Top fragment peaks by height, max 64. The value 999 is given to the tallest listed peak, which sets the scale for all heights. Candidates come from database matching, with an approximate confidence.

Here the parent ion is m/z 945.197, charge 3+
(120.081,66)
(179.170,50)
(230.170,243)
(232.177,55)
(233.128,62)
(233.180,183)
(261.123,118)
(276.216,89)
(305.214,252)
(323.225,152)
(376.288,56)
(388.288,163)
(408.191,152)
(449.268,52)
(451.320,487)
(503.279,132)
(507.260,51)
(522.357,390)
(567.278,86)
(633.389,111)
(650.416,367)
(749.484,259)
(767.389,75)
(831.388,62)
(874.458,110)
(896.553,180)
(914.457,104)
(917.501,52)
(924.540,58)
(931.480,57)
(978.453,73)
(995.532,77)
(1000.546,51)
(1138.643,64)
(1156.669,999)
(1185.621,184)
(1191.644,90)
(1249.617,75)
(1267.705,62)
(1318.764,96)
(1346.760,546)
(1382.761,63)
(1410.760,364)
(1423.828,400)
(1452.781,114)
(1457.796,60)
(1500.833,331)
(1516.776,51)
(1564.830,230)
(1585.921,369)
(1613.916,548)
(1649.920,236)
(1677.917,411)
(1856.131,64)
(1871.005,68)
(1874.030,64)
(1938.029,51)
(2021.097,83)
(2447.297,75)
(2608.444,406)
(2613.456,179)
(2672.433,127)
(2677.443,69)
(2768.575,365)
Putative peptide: [+304.2071]-M[+15.9949]DTYFK[+304.2071]PGIPYFVQAK[+304.2071]
Estimated confidence: 99%
Bond coverage: 11 of 15
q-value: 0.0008
Source protein: Alpha-2-macroglobulin-like (LOC103049361, A0A9F5IN91)
Position in protein: 359-374
Protein's organism: Python bivittatus
Residues whose order the peaks leave open: M1-D2, T3-Y4, P7-G8, P10-Y11
Peak identities:
mz,ion
451.32,y1+
522.36,y2+
650.42,y3+
749.48,y4+
896.55,y5+
1156.67,y7+
1423.83,y10+
1856.13,y11+
567.28,b2+
831.39,b4+
978.45,b5+
1410.76,b6+
1564.83,b8+
1677.92,b9+
1938.03,b11+
633.39,y3-NH3+
503.28,b2-CH4SO+
767.39,b4-CH4SO+
914.46,b5-CH4SO+
1346.76,b6-CH4SO+
1500.83,b8-CH4SO+
1613.92,b9-CH4SO+
1874.03,b11-CH4SO+
2021.10,b12-CH4SO+
1382.76,a6+
1649.92,a9+
233.13,internal PY-CO
261.12,internal PY
408.19,internal PYF
507.26,internal PYFV
120.08,imm(F)
305.21,cleaved tag

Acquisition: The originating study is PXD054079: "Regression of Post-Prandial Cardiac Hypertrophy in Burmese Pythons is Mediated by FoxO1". Sample species: Python bivittatus. The study asks how post-prandial cardiac hypertrophy in Burmese pythons regresses during fasting after a meal. Python ventricular tissue from several feeding timepoints (2 pythons per timepoint, 2 preparations per ventricle) was profiled by TMT-based proteomics alongside transcriptomics, and FoxO1 function was tested in cultured cardiomyocytes treated with post-fed python plasma. Sample details: material: heart ventricle tissue; mixed: pooled feeding timepoints (TMT multiplex). Proteins were proteolysed with trypsin. For these measurements the instrument was Q Exactive HF-X. Fragments with a clear isotope pattern were recalculated as singly charged ions.